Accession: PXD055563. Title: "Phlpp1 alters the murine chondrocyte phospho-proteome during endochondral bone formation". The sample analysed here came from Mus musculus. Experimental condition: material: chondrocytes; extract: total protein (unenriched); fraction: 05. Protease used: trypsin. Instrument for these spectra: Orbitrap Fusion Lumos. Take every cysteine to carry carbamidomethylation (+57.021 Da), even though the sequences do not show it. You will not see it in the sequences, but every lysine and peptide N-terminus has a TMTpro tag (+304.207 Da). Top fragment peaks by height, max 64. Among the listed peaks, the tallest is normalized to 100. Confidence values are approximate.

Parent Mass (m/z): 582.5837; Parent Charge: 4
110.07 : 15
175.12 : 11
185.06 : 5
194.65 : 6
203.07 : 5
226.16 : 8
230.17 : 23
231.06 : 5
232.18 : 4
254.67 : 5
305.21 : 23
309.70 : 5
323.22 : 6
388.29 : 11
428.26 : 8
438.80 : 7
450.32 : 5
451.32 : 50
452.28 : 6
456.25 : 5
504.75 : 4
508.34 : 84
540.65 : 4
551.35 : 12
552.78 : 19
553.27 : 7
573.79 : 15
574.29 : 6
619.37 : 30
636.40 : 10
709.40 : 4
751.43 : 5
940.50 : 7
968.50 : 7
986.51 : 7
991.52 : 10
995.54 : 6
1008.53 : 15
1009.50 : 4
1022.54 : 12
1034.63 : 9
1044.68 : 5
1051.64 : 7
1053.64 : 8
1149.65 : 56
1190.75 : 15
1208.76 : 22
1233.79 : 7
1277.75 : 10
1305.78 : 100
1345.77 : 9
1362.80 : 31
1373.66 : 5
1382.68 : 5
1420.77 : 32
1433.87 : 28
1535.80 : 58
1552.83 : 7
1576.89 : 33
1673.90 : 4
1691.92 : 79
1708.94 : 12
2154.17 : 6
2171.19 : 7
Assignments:
451.32 y1 +K
226.16 y1++
508.34 y2 +G
254.67 y2++
636.40 y3 +Q
751.43 y4 +D
1022.54 y7 +GVD
1190.75 b5
1305.78 b6 +N(+0.98)
1362.80 b7 +G
1576.89 b9 +VD
1691.92 b10 +D
619.37 y3-NH3
438.80 b2-NH3++
1044.68 b4-NH3
1345.77 b7-NH3
1673.90 b10-H2O
203.07 DD-CO internal
231.06 DD internal
305.21 whole tag
Ranked matches:
1. KRPAEN(+0.98)GVDDQGK, 0.98
Molecular formula: C81[13C]21H170N22[15N]6O32
Share of listed intensity explained: 50%
Protein: Ribosome production factor 2 homolog (Rpf2, Q9JJ80)
Position in protein: 286-298
Taxon: Mus musculus
Precursor neutral mass: 2326.306 Da